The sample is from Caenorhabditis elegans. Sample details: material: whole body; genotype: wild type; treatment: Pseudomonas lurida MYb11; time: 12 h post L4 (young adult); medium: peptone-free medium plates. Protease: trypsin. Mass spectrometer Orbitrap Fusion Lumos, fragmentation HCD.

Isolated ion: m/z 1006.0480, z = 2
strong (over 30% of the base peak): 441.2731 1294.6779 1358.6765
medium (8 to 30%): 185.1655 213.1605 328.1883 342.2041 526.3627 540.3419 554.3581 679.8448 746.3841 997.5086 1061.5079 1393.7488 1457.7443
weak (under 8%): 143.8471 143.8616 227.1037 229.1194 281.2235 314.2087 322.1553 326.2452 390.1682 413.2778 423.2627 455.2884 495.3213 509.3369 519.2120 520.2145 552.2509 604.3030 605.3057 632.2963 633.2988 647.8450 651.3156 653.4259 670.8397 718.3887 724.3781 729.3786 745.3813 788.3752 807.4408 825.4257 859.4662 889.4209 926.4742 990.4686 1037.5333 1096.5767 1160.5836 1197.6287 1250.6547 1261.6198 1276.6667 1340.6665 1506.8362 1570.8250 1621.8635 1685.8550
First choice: LVLDIVPTVATTHVTEM[Oxidation]R
Reliability: 0.99
Could also be: none
Chemical formula: C88H151N23O28S
Backbone bonds with an ion: 14 of 17
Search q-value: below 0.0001
Measured neutral mass: 2010.081 Da
Matched peaks: a2 185.17 | b2 213.16 | LD internal 229.12 | y2 322.16 | b3 326.25 | VLD internal 328.19 | LDI internal 342.20 | a4 413.28 | b4-H2O 423.26 | b4 441.27 | a5 526.36 | y4 552.25 | b5 554.36 | y5-H2O 633.30 | y12-CH4SO++ 647.85 | y5 651.32 | b6 653.43 | y12-H2O++ 670.84 | y12++ 679.84 | y6-CH4SO 724.38 | y13++ 729.38 | y6 788.38 | y7-CH4SO 825.43 | y7 889.42 | y8-CH4SO 926.47 | y8 990.47 | y9-CH4SO 997.51 | y9 1061.51 | y10-CH4SO 1096.58 | y10 1160.58 | y11-CH4SO 1197.63 | y11 1261.62 | y12-CH4SO 1294.68 | y12-H2O 1340.67 | y12 1358.68 | y13-CH4SO 1393.75 | y13 1457.74 | y14-CH4SO 1506.84 | y14 1570.83 | y15-CH4SO 1621.86 | y15 1685.86